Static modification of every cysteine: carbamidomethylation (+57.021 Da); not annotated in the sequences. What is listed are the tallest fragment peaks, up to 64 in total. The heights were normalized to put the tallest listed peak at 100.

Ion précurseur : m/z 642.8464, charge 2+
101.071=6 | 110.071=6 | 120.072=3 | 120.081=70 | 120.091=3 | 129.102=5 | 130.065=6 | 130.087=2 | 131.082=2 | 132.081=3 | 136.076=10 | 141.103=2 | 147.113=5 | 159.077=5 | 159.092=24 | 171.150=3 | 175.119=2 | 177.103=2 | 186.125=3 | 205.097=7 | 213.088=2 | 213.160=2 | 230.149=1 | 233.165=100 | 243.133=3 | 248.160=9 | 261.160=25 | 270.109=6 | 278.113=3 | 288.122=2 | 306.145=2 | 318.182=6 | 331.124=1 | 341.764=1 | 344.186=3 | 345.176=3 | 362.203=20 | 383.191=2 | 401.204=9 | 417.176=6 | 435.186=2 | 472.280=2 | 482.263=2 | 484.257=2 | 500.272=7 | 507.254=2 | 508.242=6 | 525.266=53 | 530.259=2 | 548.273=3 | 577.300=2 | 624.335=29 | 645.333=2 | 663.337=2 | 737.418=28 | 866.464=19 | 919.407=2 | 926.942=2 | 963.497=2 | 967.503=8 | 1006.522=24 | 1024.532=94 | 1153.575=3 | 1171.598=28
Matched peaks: y1 at 147.113, y2 at 248.160, y3 at 362.203, y4 at 525.266, y5 at 624.335, y6 at 737.418, y7 at 866.464, y8 at 967.503, y8++ at 484.257, y9 at 1024.532, y10 at 1171.598, b2 at 261.160, b3 at 318.182, b5 at 548.273, y1-H2O at 129.102, y1-NH3 at 130.087, y2-H2O at 230.149, y3-NH3 at 345.176, y4-H2O at 507.254, y4-NH3 at 508.242, y9-H2O at 1006.522, y10-H2O++ at 577.300, b5-H2O at 530.259, a2 at 233.165, int. GT-CO at 131.082, int. GT at 159.077, int. FG-CO at 177.103, int. FG at 205.097, int. LV at 213.160, int. EL at 243.133, int. YN at 278.113, int. FGT at 306.145, int. GTEL at 401.204, int. FGTE at 435.186, F immonium at 120.081, Y immonium at 136.076
Peptide call: IFGTELVYNTK - 0.99
Precursor error: +1.6 ppm | Matched intensity: 85% | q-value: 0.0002 | Protein's organism: Sordaria macrospora | Observed mass: 1283.678 Da | Residues the ladder does not order: none

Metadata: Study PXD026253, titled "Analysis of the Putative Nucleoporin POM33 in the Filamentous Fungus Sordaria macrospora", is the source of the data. The sample was prepared from Sordaria macrospora. Conditions of this sample: material: mycelium; medium: biomalt maize medium (BMM), liquid; time: 3 days growth; extract: anti-TagRFP-T pulldown, in-gel tryptic digest. For digestion, trypsin was used. Spectra from Q Exactive HF. Multiply charged fragments may be listed at their singly charged m/z, since the data were charge-deconvoluted.